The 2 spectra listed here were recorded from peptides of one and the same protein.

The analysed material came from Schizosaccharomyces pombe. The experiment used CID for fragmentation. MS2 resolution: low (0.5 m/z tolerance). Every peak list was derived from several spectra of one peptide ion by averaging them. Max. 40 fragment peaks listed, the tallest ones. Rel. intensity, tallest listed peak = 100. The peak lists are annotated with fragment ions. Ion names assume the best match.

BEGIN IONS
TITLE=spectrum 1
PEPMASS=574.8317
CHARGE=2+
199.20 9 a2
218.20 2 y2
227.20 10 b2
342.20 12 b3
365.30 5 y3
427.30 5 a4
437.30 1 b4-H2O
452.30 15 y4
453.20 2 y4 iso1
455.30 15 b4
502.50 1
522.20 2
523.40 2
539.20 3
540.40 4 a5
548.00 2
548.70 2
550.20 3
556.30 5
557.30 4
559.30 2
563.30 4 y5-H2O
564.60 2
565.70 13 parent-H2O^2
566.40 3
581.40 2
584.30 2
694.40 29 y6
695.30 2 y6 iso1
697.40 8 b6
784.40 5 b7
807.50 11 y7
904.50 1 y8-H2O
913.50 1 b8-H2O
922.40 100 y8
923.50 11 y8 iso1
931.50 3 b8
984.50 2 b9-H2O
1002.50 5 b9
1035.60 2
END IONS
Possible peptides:
#1 LIDLLESFAK	high, 99%

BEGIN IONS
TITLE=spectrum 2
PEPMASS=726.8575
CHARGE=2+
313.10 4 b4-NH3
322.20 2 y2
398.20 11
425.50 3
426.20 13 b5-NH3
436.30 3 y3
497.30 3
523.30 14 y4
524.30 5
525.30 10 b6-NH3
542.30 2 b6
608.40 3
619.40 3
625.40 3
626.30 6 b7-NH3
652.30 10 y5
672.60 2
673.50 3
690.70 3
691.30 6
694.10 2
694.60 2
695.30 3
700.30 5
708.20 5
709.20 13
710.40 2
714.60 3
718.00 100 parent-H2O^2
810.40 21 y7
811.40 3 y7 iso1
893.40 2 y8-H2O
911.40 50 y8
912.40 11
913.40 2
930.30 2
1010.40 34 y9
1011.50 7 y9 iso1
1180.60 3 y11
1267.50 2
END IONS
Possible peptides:
#1 QGSGIVTSAESNFR	high, 99%

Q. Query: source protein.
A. Putative phosphoserine aminotransferase (SPAC1F12.07, Q10349).

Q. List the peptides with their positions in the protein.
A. QGSGIVTSAESNFR (48-61), LIDLLESFAK (376-385).

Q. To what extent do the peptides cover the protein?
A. 6%, that is 24 of 389 residues.